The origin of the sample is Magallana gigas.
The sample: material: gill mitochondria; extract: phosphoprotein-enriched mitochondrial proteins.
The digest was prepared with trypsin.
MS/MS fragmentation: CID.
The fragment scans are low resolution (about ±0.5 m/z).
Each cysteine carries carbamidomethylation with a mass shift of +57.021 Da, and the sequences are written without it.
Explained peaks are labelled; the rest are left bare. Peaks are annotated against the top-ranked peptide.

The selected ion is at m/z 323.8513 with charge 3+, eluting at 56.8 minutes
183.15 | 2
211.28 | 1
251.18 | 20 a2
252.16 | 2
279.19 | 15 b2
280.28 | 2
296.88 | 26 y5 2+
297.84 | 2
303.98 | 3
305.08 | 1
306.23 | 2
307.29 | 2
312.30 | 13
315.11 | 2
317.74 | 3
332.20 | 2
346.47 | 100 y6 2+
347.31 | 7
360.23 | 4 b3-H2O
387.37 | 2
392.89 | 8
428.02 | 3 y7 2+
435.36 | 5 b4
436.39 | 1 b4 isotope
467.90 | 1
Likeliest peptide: DYVGFIKK - probable
Theoretical neutral mass: 968.5331 Da; Precursor error: -1.1 ppm; Share of listed intensity explained: 76%; Bond coverage: 4 of 7; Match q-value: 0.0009; Order not fixed by the main ion series: F5-K8